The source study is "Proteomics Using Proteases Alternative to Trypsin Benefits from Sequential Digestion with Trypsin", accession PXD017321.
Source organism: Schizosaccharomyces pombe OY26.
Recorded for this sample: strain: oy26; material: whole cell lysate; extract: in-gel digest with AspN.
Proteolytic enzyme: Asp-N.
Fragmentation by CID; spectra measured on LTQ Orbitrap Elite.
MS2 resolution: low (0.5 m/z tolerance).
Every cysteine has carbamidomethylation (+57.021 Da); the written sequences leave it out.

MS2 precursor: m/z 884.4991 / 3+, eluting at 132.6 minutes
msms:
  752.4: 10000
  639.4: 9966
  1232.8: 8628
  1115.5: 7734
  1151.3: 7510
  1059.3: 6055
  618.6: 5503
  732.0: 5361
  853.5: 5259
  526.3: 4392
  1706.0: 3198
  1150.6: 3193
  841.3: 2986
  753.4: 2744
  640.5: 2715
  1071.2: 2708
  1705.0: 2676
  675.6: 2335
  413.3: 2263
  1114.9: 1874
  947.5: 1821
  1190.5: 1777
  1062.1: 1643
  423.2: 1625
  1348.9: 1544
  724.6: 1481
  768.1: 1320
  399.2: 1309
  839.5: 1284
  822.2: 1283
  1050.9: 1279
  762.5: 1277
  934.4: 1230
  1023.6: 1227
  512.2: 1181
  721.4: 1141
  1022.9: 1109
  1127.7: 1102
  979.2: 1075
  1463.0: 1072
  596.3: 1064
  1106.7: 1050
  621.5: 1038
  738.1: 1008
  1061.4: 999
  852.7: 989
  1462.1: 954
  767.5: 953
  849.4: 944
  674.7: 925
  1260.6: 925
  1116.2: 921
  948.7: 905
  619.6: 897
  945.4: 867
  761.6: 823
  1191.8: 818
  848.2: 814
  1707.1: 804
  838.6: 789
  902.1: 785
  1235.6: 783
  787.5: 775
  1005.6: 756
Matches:
- (+42.01)-DAGLIAGLNVLRIINEPTAAAIAYGL	35%
Fragment matches: 399.2 is b4, 423.2 is y4, 512.2 is b5, 618.6 is b12++, 839.5 is a9, 849.4 is b9-H2O, 947.5 is y10, 948.7 is y10 M+1, 1115.5 is b22++, 1150.6 is b23++, 1190.5 is y12, 1235.6 is b12, 1260.6 is b25++, 1348.9 is b13, 1705.0 is b16, 1706.0 is b16 M+1